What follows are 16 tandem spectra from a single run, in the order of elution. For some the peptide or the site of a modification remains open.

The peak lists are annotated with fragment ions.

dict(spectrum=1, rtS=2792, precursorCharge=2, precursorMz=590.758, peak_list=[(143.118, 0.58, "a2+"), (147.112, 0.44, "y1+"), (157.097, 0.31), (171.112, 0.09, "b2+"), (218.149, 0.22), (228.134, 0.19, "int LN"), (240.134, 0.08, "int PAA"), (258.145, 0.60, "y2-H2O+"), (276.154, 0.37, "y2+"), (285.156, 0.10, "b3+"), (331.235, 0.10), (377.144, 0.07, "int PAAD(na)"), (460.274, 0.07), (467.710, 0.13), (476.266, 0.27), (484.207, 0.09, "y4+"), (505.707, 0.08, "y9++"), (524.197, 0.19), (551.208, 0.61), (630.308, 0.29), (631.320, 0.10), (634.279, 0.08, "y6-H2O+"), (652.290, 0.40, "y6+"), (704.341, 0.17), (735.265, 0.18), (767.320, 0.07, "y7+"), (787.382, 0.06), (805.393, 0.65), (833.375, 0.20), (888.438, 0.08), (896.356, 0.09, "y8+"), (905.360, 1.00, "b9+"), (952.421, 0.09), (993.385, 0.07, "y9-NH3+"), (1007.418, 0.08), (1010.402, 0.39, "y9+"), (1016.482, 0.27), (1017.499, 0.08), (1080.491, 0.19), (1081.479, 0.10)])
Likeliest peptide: GLNEDPAADEK and a sodium ion in place of a proton (+21.982 Da), position not fixed by the fragments (good)

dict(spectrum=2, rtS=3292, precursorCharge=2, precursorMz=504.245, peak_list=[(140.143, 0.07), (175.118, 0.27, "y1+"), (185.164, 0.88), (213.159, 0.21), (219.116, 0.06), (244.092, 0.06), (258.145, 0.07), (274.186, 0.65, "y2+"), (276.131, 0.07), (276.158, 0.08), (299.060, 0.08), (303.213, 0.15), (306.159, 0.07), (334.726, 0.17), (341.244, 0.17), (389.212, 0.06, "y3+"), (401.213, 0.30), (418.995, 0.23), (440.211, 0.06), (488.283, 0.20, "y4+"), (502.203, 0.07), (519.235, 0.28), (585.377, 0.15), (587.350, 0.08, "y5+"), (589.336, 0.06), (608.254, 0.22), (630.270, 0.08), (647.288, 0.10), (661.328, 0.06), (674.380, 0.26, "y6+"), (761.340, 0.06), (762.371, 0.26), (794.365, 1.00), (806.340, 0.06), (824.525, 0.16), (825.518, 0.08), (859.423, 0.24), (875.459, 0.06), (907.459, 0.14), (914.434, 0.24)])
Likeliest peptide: ADM(ox)SVVDVR (firm)
Modified residues: oxidation on M3; Cleavages seen: 6 of 8; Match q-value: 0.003; Cleavage: one end was not made by the enzyme

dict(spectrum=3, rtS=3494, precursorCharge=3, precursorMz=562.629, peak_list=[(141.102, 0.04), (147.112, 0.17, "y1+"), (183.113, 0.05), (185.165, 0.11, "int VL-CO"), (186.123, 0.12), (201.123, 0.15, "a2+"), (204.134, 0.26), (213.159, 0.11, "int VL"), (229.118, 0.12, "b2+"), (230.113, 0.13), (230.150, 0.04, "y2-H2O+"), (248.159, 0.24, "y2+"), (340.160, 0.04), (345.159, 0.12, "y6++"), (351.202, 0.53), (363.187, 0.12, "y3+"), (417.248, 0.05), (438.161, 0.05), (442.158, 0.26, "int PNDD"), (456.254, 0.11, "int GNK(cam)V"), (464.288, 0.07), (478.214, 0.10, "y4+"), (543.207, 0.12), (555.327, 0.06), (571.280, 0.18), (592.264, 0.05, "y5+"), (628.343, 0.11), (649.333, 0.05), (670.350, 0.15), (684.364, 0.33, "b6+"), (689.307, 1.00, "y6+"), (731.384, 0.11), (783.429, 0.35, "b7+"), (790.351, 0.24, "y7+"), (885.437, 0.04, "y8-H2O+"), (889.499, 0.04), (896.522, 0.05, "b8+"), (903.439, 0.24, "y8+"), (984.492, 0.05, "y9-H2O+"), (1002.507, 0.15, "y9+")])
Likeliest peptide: IDGNK(cam)VVLTPNDDTK (fair)

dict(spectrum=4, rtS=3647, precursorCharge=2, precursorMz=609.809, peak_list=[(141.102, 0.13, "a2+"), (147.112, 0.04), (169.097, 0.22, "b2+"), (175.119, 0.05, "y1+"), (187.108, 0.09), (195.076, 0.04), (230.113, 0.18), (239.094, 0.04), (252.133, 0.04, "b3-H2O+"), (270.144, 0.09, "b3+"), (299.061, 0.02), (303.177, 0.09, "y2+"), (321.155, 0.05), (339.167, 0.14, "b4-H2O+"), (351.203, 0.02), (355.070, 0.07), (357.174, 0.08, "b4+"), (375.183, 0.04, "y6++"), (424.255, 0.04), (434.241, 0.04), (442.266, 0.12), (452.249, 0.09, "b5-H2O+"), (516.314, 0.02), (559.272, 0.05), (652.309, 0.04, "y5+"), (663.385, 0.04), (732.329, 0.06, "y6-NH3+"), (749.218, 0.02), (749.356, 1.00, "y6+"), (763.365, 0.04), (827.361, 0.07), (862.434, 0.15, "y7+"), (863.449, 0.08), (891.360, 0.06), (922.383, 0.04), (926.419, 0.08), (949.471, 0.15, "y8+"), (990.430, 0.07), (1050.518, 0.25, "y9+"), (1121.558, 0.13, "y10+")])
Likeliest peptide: PATSLPYGEQR (firm)
Modified residues: none; Cleavages seen: 8 of 10; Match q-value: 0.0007

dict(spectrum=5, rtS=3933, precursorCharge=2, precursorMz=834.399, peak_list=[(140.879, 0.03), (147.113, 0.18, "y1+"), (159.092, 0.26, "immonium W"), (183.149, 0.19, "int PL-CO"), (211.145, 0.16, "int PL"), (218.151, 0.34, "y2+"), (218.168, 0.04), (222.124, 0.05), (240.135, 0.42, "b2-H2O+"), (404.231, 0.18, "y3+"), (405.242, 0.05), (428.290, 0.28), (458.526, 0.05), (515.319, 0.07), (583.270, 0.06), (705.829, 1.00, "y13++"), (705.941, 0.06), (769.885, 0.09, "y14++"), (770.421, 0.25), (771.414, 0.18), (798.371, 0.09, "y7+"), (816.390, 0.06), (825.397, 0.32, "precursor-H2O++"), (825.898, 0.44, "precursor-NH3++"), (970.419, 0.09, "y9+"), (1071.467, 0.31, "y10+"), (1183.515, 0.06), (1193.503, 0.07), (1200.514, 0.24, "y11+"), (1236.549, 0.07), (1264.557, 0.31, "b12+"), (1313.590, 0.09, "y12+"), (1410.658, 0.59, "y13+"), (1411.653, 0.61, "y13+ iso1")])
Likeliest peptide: EKPLETGDTEAAWAK with a sodium ion in place of a proton (+21.982 Da) (unlocalised) (good)

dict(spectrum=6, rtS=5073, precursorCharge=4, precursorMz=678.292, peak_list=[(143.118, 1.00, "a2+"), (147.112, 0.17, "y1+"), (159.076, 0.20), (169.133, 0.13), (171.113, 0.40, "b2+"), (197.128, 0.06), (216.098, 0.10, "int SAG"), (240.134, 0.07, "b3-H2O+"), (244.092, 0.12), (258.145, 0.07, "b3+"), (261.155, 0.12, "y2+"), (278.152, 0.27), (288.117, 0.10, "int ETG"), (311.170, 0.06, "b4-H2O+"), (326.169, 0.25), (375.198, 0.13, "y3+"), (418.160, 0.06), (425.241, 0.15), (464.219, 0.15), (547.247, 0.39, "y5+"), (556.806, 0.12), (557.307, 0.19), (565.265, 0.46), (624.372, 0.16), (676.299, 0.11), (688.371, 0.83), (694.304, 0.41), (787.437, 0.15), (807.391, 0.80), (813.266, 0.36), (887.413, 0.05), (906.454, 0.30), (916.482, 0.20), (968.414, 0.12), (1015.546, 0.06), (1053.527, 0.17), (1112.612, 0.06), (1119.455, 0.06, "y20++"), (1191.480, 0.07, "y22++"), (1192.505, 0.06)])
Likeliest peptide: AVSAGSDSTCFVLETGEM(ox)KCMGDNNK (tentative); or AVSAGSDSTCFVLETGEMKCM(ox)GDNNK (speculative)

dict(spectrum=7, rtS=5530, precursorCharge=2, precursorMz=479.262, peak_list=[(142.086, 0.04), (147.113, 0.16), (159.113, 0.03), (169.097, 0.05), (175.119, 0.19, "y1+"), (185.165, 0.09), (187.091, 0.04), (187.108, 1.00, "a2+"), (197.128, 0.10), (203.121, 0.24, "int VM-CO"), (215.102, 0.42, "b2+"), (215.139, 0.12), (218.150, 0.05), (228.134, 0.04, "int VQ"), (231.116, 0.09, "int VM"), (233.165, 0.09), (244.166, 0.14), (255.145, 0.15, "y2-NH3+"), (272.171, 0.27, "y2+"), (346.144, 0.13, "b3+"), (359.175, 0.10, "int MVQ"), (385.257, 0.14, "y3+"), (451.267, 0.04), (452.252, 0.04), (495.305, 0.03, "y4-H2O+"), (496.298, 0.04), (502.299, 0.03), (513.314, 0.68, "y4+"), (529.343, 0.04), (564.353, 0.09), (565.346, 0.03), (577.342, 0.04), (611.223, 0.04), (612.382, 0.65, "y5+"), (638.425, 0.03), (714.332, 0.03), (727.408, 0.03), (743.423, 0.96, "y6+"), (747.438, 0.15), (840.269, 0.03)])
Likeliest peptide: DVMVQIPR (firm)
Modified residues: none; Cleavages seen: 6 of 7; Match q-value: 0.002

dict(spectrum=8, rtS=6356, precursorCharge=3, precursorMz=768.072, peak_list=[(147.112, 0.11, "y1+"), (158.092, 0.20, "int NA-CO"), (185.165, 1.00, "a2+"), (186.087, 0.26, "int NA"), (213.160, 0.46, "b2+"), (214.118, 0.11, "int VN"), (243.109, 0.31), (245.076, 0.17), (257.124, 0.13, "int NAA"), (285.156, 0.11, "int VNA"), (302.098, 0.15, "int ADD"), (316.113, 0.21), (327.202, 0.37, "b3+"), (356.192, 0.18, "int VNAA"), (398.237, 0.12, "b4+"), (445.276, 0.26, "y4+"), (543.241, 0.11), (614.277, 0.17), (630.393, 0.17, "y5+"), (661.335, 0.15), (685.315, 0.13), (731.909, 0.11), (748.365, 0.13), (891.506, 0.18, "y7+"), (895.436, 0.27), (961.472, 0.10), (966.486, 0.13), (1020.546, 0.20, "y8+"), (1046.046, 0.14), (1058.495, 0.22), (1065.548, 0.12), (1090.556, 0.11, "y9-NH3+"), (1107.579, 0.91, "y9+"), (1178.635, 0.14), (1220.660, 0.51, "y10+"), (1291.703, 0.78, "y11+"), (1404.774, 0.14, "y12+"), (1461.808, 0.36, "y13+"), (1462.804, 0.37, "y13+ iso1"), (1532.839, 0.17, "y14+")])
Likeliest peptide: IVNAADDAAGLAISENFK(cam)GQLK (fair)

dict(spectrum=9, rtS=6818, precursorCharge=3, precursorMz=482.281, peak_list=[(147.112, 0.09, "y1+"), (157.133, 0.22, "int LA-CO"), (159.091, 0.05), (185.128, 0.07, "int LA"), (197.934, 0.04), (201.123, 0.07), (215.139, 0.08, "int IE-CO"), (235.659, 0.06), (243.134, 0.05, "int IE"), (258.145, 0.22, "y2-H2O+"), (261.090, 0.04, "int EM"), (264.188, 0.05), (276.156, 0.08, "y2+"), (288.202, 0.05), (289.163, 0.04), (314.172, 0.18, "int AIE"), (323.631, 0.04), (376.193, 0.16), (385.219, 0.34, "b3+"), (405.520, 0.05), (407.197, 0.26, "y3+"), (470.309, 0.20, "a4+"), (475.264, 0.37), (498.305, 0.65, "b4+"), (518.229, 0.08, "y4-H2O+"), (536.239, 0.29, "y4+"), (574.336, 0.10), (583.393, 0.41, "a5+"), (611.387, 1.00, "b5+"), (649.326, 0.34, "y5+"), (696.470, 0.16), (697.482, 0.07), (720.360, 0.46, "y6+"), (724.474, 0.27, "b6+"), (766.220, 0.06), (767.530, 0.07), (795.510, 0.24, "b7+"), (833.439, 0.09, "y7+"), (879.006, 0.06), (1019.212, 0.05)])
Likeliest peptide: LRDILLAIEMEK isolated at M+1 (firm)
Modified residues: none; Cleavages seen: 9 of 11; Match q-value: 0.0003

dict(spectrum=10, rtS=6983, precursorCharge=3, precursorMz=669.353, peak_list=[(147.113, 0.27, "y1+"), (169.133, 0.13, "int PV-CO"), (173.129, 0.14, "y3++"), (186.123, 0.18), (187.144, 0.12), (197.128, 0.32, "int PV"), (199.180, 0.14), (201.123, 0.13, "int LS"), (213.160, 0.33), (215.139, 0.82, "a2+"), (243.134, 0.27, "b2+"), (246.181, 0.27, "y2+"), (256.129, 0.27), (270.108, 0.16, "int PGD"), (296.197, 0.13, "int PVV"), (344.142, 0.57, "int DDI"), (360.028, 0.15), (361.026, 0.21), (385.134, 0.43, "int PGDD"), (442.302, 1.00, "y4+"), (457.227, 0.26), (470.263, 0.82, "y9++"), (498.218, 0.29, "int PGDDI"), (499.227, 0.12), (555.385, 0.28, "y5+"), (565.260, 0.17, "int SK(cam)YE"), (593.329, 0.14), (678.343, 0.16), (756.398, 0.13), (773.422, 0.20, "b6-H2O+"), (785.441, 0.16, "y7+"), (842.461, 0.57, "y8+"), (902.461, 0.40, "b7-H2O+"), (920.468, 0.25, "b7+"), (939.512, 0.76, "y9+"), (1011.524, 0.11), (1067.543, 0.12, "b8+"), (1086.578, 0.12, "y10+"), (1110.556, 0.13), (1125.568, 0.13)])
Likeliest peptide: ELLSK(cam)YEFPGDDIPVVK (fair)

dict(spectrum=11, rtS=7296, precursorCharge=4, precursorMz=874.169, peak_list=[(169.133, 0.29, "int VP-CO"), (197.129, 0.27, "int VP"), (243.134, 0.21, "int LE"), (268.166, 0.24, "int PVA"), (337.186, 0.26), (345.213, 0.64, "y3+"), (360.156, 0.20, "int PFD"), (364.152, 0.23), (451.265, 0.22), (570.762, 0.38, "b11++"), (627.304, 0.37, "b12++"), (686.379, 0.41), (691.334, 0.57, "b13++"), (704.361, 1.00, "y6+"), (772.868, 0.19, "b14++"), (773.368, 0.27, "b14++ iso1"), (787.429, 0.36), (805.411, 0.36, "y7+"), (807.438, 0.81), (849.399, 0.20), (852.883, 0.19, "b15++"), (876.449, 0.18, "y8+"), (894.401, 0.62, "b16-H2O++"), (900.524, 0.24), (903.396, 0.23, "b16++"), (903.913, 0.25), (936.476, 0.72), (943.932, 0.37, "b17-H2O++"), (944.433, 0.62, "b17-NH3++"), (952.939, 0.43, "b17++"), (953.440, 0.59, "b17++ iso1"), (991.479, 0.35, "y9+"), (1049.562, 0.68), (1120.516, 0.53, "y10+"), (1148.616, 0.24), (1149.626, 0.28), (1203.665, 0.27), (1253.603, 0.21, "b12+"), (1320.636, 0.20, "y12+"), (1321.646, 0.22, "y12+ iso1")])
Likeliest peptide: SGNDRPSAHFAIQYC(cam)TVPVASLEDATPFDPTK isolated at M+2 (good)
Modified residues: carbamidomethylation on C15; Cleavages seen: 14 of 31; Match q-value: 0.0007

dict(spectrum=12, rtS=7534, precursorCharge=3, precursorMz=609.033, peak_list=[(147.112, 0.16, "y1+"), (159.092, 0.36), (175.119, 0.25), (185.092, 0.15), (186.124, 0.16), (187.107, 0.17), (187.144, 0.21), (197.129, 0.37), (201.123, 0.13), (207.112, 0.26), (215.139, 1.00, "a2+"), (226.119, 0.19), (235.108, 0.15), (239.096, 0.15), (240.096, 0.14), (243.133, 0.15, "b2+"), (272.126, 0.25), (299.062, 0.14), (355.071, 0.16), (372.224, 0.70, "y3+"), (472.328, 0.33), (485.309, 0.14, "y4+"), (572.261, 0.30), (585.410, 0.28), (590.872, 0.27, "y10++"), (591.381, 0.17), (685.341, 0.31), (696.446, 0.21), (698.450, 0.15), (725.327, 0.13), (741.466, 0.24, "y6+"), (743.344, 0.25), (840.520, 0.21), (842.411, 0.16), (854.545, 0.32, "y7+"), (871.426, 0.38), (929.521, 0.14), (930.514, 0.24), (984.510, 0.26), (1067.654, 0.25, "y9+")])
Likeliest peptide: EISTTLLNVIK(cam)ALPQK (fair)

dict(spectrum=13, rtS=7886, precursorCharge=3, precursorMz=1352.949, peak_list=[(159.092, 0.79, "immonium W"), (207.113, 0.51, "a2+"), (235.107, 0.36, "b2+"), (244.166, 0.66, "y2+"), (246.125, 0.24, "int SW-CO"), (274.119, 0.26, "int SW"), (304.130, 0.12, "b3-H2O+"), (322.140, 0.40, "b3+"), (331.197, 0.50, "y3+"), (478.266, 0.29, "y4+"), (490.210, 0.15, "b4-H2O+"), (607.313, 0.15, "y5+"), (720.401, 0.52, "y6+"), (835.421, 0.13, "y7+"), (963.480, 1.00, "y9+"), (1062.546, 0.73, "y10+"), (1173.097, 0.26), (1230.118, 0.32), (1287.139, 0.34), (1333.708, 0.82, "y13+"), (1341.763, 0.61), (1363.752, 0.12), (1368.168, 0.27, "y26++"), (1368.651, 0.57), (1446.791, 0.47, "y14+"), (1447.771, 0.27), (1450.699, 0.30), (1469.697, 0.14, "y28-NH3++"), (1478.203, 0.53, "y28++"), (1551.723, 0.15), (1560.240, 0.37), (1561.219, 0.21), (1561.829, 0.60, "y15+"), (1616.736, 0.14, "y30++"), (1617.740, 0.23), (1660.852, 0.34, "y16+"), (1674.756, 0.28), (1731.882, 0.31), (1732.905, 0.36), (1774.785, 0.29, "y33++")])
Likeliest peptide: SFSWSNDNYGYYNDTTANSHAVDIGTIVGADLEFSPK isolated at M+1 (good)
Modified residues: none; Cleavages seen: 18 of 36; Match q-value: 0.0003

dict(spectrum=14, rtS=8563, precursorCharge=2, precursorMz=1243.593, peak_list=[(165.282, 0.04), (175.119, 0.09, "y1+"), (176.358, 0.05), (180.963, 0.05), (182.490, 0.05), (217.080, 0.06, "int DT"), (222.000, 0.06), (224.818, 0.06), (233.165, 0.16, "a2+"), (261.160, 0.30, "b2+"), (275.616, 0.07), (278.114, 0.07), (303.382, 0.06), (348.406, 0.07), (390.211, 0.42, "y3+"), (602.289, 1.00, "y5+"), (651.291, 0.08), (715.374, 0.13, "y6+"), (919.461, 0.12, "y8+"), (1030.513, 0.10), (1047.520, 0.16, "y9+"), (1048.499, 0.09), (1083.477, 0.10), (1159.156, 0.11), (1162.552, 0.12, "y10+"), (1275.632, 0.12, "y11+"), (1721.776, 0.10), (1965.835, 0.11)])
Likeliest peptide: FLIFDEADQMLDQGFLPDTNR isolated at M+1 (good)
Modified residues: none; Cleavages seen: 9 of 20; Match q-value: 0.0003

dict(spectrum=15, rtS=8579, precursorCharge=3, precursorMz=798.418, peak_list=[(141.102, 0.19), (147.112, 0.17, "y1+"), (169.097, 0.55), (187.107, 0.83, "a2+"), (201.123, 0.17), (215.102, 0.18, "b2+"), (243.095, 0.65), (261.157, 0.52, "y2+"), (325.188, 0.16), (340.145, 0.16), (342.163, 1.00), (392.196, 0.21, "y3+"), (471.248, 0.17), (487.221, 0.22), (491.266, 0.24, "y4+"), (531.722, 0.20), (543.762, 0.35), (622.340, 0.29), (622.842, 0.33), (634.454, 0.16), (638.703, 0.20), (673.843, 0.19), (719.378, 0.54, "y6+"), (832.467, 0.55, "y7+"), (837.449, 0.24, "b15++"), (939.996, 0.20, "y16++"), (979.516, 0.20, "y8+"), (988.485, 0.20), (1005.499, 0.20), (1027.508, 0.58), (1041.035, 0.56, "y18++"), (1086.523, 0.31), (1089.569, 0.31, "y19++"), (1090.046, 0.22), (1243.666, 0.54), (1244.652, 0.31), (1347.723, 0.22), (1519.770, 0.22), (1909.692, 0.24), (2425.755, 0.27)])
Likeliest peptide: DVPAMSEERATLLFILDVMNK isolated at M+1 (firm)
Modified residues: none; Cleavages seen: 10 of 20; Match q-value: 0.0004

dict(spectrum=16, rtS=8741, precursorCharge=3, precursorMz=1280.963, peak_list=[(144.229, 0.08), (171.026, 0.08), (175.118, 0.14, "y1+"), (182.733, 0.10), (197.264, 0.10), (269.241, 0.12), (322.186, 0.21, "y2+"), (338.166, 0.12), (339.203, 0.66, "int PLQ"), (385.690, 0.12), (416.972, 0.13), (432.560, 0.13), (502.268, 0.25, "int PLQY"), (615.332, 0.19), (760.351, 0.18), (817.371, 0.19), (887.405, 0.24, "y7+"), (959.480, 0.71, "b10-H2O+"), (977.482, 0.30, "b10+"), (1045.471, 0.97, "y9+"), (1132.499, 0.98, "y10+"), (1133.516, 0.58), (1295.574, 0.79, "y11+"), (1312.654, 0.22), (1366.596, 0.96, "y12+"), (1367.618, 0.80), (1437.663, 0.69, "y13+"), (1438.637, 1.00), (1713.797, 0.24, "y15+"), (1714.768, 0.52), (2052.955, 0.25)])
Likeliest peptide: AAGALEYTTVIAANASDPAPLQYLAAYSGTAMAEYFR isolated at M+2 (good)
Modified residues: none; Cleavages seen: 10 of 36; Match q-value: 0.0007

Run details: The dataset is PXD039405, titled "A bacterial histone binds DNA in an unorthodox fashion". The sample: organism: Bdellovibrio bacteriovorus; material: cells; extract: whole cell extract; method: Q Exactive, HCD, 120 min gradient. Cleavage enzyme: trypsin. Note that fragmentation was by HCD.